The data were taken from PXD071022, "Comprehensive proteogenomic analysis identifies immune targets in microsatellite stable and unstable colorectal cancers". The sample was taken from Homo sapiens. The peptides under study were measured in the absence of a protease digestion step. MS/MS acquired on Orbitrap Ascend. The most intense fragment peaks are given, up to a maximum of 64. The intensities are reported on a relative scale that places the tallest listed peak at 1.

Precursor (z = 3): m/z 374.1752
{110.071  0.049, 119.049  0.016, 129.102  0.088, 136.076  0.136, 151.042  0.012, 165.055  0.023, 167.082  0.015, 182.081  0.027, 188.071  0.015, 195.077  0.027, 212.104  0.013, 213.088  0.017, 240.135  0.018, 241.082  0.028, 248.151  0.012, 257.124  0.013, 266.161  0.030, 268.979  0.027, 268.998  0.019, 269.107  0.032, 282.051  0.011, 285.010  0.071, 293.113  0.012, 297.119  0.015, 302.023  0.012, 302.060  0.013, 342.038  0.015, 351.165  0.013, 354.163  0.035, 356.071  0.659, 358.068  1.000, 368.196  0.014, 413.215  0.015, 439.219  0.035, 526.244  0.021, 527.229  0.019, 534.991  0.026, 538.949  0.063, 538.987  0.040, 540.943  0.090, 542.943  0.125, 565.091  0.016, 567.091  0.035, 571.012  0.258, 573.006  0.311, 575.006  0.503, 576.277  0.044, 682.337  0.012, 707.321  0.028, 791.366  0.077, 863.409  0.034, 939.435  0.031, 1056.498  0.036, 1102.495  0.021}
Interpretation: QEGVMHKEY
Assignment confidence: 90%
Alternative assignments: none found
Mods: none
Elemental formula: C48H73N13O16S
Mass error: +1.7 ppm
Bonds covered: 5 of 8
Residues whose order the peaks leave open: Q1-E2, G3-V4, K7-E8
Fragment ions:
182.081	y1
439.219	y3
576.277	y4
707.321	y5
354.163	y5(2+)
863.409	y7
939.435	b8
293.113	y2-H2O
241.082	b2-NH3
297.119	b3-H2O
527.229	b5-H2O
110.071	immonium H
136.076	immonium Y